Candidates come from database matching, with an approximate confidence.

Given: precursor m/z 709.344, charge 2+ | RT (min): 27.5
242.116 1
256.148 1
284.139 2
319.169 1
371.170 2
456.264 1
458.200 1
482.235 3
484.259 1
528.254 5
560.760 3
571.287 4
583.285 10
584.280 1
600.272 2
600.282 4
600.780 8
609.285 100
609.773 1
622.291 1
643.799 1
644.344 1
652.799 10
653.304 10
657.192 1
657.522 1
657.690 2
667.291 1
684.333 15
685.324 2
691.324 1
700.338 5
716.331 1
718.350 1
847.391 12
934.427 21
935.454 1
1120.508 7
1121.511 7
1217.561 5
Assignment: LSPWSYTTYRGS
ID confidence: 99%
Other candidates: -
Elemental formula: C65H92N16O20; Theoretical neutral mass: 1416.6674 Da; Intensity explained: 87%; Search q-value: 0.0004; Taxon: Mus musculus; Observed mass: 1416.673 Da; Residues the ladder does not order: R10-S12
Peak annotations: 609.29: y10²⁺ | 934.43: y8 | 684.33: y6 | 847.39: y7 | 653.30: y11²⁺ 13C | 652.80: y11²⁺ | 583.29: y5 | 1121.51: y9 13C | 1120.51: y9 | 1217.56: y10 | 700.34: parent-H2O²⁺ | 571.29: b5 | 600.28: y10-H2O²⁺ | 560.76: y9²⁺ | 482.24: y4 | 371.17: internal SPW | 284.14: internal PW | 643.80: y11-H2O²⁺ | 484.26: b4 | 319.17: y3 | 456.26: a4 | 716.33: b6-H2O

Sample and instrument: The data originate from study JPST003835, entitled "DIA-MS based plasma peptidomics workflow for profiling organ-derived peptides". Taxon: Mus musculus. Keep in mind that nobody digested this sample with a protease before measuring it. MS/MS acquired on timsTOF HT.